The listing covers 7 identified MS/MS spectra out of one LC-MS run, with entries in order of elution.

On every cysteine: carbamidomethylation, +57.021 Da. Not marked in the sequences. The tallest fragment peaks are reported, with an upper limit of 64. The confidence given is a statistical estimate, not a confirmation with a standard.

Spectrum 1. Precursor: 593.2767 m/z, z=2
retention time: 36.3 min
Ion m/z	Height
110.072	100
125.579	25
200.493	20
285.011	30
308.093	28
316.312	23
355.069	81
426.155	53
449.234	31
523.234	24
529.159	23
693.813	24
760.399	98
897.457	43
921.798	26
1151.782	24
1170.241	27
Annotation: 760.399 = y6, 897.457 = y7 +H, 449.234 = y7^2, 426.155 = b3 +CQH, 110.072 = immonium H
Best candidate: CQHPYPVER
Match confidence: 90%
Alternatives: none
Mods: only the fixed ones
Monoisotopic mass: 1184.5397 Da
Intensity explained: 48%
Bonds covered: 2 of 8
Measured neutral mass: 1184.539 Da

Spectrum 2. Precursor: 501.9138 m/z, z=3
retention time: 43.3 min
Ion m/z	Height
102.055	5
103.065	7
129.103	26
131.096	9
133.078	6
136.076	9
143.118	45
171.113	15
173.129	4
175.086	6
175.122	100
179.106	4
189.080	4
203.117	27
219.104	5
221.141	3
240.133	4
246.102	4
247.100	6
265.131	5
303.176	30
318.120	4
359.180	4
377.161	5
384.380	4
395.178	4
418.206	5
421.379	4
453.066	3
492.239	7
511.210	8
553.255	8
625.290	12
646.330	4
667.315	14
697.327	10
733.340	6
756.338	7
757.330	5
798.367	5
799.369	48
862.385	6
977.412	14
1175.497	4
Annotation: 175.122 = y1 +R, 303.176 = y2 +Q, 418.206 = y3 +D, 733.340 = y6 +SEV, 862.385 = y7 +E, 977.412 = y8 +D, 553.255 = y9^2 +K, 667.315 = y11^2 +VE, 171.113 = b2 +AV, 143.118 = a2, 102.055 = immonium E
Best candidate: AVVEKDESEVDQR
Match confidence: 99%
Alternatives: none
Mods: none
Monoisotopic mass: 1502.7213 Da
Intensity explained: 48%
Bonds covered: 8 of 12
Taxon: Physcomitrium patens
Measured neutral mass: 1502.720 Da

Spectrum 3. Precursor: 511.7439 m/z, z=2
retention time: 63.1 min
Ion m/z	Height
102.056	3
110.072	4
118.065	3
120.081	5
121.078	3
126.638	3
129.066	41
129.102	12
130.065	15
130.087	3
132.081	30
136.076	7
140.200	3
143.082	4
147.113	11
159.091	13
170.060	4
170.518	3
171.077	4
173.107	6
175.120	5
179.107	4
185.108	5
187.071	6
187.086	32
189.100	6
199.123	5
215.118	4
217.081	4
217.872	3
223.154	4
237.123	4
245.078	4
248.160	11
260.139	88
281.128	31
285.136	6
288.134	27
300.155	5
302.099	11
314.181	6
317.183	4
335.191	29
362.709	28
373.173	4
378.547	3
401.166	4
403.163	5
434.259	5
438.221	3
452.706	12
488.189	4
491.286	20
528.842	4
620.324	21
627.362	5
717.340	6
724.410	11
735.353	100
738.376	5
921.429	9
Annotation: 147.113 = y1 +K, 248.160 = y2 +T, 335.191 = y3 +S, 434.259 = y4 +V, 491.286 = y5 +G, 620.324 = y6 +E, 735.353 = y7 +D, 921.429 = y8 +W, 288.134 = b2 +TW, 403.163 = b3 +D, 129.102 = y1-H2O, 130.087 = y1-NH3, 317.183 = y3-H2O, 717.340 = y7-H2O, 452.706 = y8-NH3^2, 260.139 = a2, 187.071 = internal EG, 217.081 = internal DE-CO, 245.078 = internal DE, 302.099 = internal DEG, 373.173 = internal EGVS, 401.166 = internal DEGV, 102.056 = immonium E, 159.091 = immonium W
Best candidate: TWDEGVSTK
Match confidence: 99%
Alternatives: none
Mods: none
Monoisotopic mass: 1021.4716 Da
Intensity explained: 56%
Bonds covered: 8 of 8
Taxon: Physcomitrium patens
Measured neutral mass: 1021.473 Da

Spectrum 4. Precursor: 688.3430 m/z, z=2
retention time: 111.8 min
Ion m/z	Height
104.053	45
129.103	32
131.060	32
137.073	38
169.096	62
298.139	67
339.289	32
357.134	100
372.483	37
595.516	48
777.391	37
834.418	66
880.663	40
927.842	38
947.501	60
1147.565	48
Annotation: 777.391 = y7, 834.418 = y8 +G, 947.501 = y9 +L, 1147.565 = y11 +AE, 129.103 = y1-H2O, 298.139 = internal PAE, 104.053 = immonium M
Best candidate: MPAELGITTDEAK
Match confidence: 90%
Alternatives: none
Mods: none
Monoisotopic mass: 1374.6701 Da
Intensity explained: 45%
Bonds covered: 4 of 12
Measured neutral mass: 1374.671 Da

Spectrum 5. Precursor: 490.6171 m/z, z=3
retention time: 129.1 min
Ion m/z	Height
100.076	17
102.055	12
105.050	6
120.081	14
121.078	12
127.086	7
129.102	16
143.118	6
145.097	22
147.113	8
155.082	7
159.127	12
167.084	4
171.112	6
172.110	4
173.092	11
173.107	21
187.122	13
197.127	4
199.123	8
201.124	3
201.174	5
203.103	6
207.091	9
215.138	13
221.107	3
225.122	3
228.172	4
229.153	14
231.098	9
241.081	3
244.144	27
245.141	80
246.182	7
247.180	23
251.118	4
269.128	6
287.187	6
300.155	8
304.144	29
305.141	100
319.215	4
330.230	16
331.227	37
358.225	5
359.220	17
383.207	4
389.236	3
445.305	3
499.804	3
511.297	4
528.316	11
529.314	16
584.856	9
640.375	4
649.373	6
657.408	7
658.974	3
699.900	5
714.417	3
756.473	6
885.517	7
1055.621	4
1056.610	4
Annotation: 147.113 = y1 +K, 246.182 = y2 +V, 529.314 = y4 +PW, 657.408 = y5 +K, 756.473 = y6 +V, 885.517 = y7 +E, 499.804 = y8^2 +L, 1055.621 = y9 +G, 528.316 = y9^2, 584.856 = y10^2 +L, 649.373 = y11^2 +E, 699.900 = y12^2 +T, 173.092 = b2 +AT, 129.102 = y1-H2O, 228.172 = y2-H2O, 229.153 = y2-NH3, 640.375 = y5-NH3, 155.082 = b2-H2O, 145.097 = a2, 102.055 = immonium E
Best candidate: ATELGLEVKPWVK
Match confidence: 99%
Alternatives: none
Mods: none
Monoisotopic mass: 1468.8290 Da
Intensity explained: 24%
Bonds covered: 11 of 12
Measured neutral mass: 1468.829 Da

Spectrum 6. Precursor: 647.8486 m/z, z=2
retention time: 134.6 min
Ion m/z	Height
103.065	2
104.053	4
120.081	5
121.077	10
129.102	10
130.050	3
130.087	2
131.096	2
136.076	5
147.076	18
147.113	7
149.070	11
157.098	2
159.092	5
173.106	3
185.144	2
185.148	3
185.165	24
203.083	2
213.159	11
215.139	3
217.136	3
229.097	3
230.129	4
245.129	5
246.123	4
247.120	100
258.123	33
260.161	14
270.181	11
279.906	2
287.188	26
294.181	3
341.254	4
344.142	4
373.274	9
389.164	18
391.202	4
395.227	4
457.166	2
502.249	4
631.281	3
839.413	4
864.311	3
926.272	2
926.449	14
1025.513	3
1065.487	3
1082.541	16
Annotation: 147.113 = y1 +K, 294.181 = y2 +F, 395.227 = y3 +T, 839.413 = y7, 926.449 = y8 +S, 1025.513 = y9 +V, 1082.541 = y10 +G, 213.159 = b2 +VL, 270.181 = b3 +G, 129.102 = y1-H2O, 130.087 = y1-NH3, 185.165 = a2, 120.081 = immonium F
Best candidate: VLGVSDESITFK
Match confidence: 99%
Alternatives: none
Mods: none
Monoisotopic mass: 1293.6816 Da
Intensity explained: 26%
Bonds covered: 7 of 11
Taxon: Physcomitrium patens
Measured neutral mass: 1293.683 Da

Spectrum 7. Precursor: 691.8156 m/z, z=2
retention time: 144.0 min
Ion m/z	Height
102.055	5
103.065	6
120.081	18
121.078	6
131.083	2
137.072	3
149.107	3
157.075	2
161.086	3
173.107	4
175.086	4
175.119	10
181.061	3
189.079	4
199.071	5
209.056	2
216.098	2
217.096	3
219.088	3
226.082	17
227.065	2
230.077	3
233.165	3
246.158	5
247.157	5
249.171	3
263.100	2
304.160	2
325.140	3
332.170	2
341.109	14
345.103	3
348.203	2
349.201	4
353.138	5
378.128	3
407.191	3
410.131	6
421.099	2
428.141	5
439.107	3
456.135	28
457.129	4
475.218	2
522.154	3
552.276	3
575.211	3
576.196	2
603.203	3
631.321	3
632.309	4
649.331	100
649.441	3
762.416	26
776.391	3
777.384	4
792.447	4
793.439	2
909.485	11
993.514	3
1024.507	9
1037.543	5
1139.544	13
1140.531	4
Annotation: 175.119 = y1 +R, 304.160 = y2 +E, 552.276 = y4 +TF, 649.331 = y5 +P, 762.416 = y6 +L, 909.485 = y7 +F, 1024.507 = y8 +D, 1139.544 = y9 +D, 631.321 = y5-H2O, 632.309 = y5-NH3, 226.082 = b2-H2O, 227.065 = b2-NH3, 341.109 = b3-H2O, 456.135 = b4-H2O, 603.203 = b5-H2O, 102.055 = a1, 216.098 = a2, 230.077 = internal ND, 263.100 = internal DF, 345.103 = internal NDD, 378.128 = internal DDF, 475.218 = internal PTFE, 120.081 = immonium F
Best candidate: ENDDFLPTFER
Match confidence: 99%
Alternatives: none
Mods: none
Monoisotopic mass: 1381.6150 Da
Intensity explained: 67%
Bonds covered: 8 of 10
Taxon: Physcomitrium patens
Measured neutral mass: 1381.617 Da

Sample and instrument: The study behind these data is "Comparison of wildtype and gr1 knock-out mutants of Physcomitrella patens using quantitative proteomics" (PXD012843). Sample from Physcomitrium patens. 15N metabolic labelling of protonema, mill homogenisation, SDS extraction, FASP tryptic digestion; nanoLC C18 50 cm gradient on Q Exactive Plus, positive mode, top-12 HCD data-dependent acquisition. Recorded for this sample: material: protonema; treatment: low light; mixed genotypes: wild type background (plastid roGFP2 sensor line) and gr1 knockout. Digest: trypsin. Fragmentation technique: HCD.